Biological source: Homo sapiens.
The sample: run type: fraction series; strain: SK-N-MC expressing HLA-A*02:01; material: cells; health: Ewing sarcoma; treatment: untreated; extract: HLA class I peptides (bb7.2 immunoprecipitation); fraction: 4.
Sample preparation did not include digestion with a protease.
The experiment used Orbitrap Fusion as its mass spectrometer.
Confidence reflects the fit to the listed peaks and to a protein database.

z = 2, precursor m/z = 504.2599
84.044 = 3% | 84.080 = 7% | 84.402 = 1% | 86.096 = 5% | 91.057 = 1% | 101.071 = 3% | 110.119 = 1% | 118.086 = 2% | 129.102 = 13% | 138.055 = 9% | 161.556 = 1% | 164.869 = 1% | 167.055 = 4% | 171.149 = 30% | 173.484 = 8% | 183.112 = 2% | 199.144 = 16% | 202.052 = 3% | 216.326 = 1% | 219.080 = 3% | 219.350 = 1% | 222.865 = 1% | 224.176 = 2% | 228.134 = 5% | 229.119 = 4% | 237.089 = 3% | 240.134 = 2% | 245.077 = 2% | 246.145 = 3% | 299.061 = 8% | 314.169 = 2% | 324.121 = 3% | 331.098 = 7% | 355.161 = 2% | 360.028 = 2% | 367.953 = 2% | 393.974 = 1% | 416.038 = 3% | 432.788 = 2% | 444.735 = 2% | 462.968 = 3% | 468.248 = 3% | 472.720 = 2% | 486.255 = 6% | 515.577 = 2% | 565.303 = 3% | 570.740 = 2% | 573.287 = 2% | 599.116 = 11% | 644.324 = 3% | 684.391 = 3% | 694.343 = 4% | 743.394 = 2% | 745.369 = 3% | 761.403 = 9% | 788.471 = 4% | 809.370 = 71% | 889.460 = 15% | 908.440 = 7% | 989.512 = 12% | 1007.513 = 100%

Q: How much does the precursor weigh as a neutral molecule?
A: In daltons, 1006.505, from (m/z − 1.00728) × 2.

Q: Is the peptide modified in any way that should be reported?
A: Yes. To be listed: oxidation on M9.

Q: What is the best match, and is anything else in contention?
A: VVDEKISAM(ox)
Posterior probability: 99%

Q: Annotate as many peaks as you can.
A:
* 809.370 = y7
* 171.149 = a2
* 199.144 = b2
* 908.440 = y8
* 84.080 = immonium K-17
* 486.255 = internal DEKI
* 86.096 = immonium L/I
* 694.343 = y6
* 84.044 = immonium E-18
* 565.303 = y5
* 219.080 = y2-18
* 745.369 = y7-64
* 684.391 = b6
* 237.089 = y2
* 324.121 = y3
* 314.169 = b3

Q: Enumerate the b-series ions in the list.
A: b2, b3 and b6.

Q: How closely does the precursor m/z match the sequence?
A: We calculate m/z 504.2575, so the error is +4.7 ppm.

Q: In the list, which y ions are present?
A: y2, y3, y5, y6, y7 and y8.